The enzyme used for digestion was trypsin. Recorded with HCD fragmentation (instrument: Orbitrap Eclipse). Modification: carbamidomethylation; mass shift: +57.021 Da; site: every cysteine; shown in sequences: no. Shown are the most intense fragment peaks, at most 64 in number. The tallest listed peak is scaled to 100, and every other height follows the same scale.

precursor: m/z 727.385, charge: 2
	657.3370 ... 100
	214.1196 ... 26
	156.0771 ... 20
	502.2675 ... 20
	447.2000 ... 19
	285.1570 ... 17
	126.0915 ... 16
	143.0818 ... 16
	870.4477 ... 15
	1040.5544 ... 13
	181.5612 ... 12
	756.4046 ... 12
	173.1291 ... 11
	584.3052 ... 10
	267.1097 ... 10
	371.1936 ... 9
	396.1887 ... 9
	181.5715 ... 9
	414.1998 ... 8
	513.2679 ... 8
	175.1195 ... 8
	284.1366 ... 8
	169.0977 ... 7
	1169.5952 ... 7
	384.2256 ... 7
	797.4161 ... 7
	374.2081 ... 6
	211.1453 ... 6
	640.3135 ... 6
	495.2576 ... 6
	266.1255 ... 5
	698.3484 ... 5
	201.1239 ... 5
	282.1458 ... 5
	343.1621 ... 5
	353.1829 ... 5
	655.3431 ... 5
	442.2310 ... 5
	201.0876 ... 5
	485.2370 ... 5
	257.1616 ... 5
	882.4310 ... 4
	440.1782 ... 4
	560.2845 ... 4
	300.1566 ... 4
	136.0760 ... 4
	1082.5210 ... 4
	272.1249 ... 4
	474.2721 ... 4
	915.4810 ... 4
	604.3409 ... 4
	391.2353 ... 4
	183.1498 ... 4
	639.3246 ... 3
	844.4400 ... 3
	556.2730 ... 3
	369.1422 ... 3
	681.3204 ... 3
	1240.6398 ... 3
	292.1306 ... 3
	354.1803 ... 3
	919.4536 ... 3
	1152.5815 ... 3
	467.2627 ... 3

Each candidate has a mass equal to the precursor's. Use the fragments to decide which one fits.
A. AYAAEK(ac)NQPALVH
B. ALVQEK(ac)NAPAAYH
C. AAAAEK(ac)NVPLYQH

C (AAAAEK(ac)NVPLYQH).

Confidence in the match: probable, 90%
Assignments:
mz,ion
156.08,y1
284.14,y2
447.20,y3
560.28,y4
657.34,y5
756.40,y6
870.45,y7
1040.55,y8
1169.60,y9
1240.64,y10
143.08,b2
214.12,b3
285.16,b4
414.20,b5
584.31,b6
698.35,b7
797.42,b8
266.13,y2-H2O
267.11,y2-NH3
640.31,y5-NH3
1152.58,y9-NH3
396.19,b5-H2O
681.32,b7-NH3
257.16,a4
183.15,PL-CO internal
201.09,AE internal
211.15,PL internal
272.12,AAE internal
282.15,EK(ac)-H2O internal
292.13,YQ internal
300.16,EK(ac) internal
343.16,AAAE internal
353.18,AEK(ac)-H2O internal
371.19,AEK(ac) internal
374.21,PLY internal
384.23,K(ac)NV internal
442.23,AAEK(ac) internal
485.24,AEK(ac)N internal
502.27,PLYQ internal
513.27,EK(ac)NV internal
126.09,Imm-K(ac)-NH3
136.08,Imm-Y